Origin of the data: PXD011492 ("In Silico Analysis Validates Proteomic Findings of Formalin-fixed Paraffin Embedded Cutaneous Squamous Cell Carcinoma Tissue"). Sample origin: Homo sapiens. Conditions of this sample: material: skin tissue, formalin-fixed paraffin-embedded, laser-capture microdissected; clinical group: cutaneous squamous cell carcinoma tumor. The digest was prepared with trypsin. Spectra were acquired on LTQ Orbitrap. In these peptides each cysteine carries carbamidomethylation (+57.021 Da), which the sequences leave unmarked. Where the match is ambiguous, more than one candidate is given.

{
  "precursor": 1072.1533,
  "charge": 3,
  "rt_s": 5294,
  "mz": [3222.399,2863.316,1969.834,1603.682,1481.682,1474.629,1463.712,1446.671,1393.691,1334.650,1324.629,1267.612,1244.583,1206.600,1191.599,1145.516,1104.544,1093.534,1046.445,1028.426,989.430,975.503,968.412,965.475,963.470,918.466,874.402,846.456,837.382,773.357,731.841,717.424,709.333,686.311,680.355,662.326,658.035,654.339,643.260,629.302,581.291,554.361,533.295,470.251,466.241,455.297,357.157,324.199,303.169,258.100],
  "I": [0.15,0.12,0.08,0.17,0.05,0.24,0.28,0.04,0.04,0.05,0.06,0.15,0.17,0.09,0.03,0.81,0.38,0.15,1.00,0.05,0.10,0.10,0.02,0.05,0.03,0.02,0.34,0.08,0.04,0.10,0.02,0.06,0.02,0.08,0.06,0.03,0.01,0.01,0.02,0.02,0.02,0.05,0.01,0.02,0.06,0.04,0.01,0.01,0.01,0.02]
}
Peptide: AIK(+14.02)QVYEEEYGSSLEDDVVGDTSGYYQR
Confidence: strong
Modifications: methylation on K3
Elemental formula: C140H208N34O53
Precursor error: -7.6 ppm
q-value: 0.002
Protein: Annexin A5 (ANXA5, P08758)
Location: 124-151
Assigned peaks:
ion	m/z
b4	455.30
y3	466.24
b5	554.36
y4	629.30
y5	686.31
b6	717.42
y6	773.36
b7	846.46
y7	874.40
b8	975.50
y8	989.43
y9-18	1028.43
y9	1046.45
b9	1104.54
y10	1145.52
y11	1244.58
b10	1267.61
b11	1324.63
y13	1474.63
b13-17	1481.68
y14	1603.68